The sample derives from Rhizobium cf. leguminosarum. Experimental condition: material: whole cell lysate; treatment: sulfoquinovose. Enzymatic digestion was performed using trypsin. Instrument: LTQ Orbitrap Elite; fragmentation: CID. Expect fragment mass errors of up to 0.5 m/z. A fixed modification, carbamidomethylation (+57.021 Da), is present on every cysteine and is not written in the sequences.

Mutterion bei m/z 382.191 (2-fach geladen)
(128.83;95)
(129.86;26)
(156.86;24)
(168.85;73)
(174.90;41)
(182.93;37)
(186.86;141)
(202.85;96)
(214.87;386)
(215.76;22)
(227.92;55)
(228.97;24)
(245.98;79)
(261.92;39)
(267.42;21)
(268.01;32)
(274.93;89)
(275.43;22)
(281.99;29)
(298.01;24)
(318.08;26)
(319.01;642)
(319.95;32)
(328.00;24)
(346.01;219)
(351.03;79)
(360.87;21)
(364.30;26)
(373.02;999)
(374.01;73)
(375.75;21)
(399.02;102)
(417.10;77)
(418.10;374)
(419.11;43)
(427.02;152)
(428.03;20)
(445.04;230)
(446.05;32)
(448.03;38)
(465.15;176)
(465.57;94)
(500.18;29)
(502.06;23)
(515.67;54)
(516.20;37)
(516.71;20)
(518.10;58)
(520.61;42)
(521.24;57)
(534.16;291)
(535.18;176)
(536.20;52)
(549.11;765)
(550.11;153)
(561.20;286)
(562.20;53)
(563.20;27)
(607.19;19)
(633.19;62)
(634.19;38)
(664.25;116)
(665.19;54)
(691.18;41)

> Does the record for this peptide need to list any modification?
No modifications to list.

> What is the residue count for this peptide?
It contains 7 residues.

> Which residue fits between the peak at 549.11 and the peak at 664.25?
Peak-to-peak difference 115.14; matches aspartate (D), residue mass 115.03.

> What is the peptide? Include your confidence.
VDMVGSR - 99%

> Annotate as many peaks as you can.
ion	m/z
p-H2O²⁺	373.02
y5	549.11
y3	319.01
b2	214.87
y4	418.10
b4	445.04
b3	346.01
y5 13C	550.11
b4-H2O	427.02
a2	186.86
y6	664.25
y5²⁺	274.93
a4	417.10
y6 13C	665.19
y4 13C	419.11
y1	174.90
y2	261.92
b4 13C	446.05
a3	318.08
b3-H2O	328.00
b5	502.06
b4-H2O 13C	428.03

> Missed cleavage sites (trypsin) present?
None were missed.

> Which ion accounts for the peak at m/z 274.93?
The identity of the m/z 274.93 peak is y5²⁺: the last 5 residues (MVGSR), charge 2+.